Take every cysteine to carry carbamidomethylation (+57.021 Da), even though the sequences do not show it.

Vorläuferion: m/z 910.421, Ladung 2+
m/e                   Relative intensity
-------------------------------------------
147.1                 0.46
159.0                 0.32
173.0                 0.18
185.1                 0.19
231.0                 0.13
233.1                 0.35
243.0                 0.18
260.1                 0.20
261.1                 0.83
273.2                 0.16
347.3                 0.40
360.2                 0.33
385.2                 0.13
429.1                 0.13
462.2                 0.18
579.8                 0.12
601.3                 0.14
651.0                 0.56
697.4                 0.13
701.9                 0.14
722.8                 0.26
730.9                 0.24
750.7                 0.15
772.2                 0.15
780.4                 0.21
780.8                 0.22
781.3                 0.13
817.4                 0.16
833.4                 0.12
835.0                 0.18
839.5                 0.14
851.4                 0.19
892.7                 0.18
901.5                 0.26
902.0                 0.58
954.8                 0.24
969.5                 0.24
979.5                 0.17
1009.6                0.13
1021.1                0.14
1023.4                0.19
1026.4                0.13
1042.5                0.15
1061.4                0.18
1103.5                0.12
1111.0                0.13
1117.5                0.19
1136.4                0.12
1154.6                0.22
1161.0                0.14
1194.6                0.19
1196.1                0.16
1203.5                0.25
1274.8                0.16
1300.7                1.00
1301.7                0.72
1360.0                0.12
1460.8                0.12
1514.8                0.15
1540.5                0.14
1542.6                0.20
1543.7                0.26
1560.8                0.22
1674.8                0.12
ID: EMVCPSHQFLEDSIK
Probability: 0.99
Modified residues: only the fixed ones; Elemental formula: C78H122N20O26S2; Neutral mass: 1818.827 Da
Identified fragments: 147.1 y1 +K | 260.1 y2 +I | 347.3 y3 +S | 462.2 y4 +D | 851.4 y7 +FLE | 979.5 y8 +Q | 1203.5 y10 +SH | 1300.7 y11 +P | 651.0 y11++ | 1460.8 y12 +C | 730.9 y12++ | 780.4 y13++ +V | 261.1 b2 +EM | 360.2 b3 +V | 969.5 b8 | 1560.8 b13 | 833.4 y7-H2O | 243.0 b2-H2O | 1542.6 b13-H2O | 1543.7 b13-NH3 | 233.1 a2 | 901.5 parent-H2O++ | 1301.7 y11 M+1

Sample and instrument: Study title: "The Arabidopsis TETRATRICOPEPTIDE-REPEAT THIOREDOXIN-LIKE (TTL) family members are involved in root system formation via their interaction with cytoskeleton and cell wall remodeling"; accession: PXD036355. The origin of the sample is Arabidopsis thaliana. Sample conditions: material: seedlings (2-week-old); extract: anti-GFP immunoprecipitate. The sample was digested using trypsin. These spectra were measured on Orbitrap Fusion. Expect fragment mass errors of up to 0.5 m/z.